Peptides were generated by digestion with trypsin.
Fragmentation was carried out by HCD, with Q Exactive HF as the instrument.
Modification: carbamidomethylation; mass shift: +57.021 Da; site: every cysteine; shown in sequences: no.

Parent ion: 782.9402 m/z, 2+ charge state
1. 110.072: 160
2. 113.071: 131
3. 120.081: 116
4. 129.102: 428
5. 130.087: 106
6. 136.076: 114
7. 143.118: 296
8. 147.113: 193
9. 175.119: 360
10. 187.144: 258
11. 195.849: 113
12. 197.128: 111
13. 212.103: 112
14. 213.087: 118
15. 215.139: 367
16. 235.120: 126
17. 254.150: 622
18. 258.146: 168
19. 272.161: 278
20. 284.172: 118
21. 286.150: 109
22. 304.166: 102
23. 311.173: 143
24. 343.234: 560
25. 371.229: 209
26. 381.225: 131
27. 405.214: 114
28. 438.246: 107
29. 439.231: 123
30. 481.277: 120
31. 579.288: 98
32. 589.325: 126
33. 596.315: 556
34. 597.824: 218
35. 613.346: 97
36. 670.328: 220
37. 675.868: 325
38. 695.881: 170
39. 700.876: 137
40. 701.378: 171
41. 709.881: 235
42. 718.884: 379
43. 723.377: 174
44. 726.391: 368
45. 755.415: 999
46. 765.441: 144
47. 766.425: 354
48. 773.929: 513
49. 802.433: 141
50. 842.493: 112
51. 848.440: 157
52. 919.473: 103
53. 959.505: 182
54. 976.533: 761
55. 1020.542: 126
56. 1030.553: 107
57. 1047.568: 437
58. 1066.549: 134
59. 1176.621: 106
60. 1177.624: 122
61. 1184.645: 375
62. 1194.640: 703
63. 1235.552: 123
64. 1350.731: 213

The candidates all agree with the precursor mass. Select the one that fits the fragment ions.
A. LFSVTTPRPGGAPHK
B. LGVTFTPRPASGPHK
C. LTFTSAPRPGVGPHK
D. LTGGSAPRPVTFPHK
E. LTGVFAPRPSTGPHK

E fits best. Matched b and y fragment ions: 6 for A, 12 for B, 10 for C, 10 for D and 18 for E.

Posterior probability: 0.90
Fragment ions:
mz,ion
110.07,immonium H
120.08,immonium F
129.10,y1-H2O
130.09,y1-NH3
147.11,y1
187.14,a2
197.13,b2-H2O
215.14,b2
235.12,internal-PH
254.15,b3-H2O
258.15,internal-TGV
272.16,b3
284.17,y2
304.17,internal-GVF
343.23,a4
371.23,b4
381.23,y3
405.21,internal-TGVF
438.25,y4
596.32,internal-PRPSTG
597.82,y11 2+
675.87,y13 2+
700.88,b14-H2O 2+
701.38,b14-H2O 2+ iso1
709.88,b14 2+
723.38,y7
726.39,y14 2+
773.93,parent-H2O 2+
842.49,b8
959.51,y9-NH3
976.53,y9
1030.55,y10-NH3
1047.57,y10
1176.62,y11-H2O
1177.62,y11-H2O iso1
1184.65,b12
1194.64,y11
1350.73,y13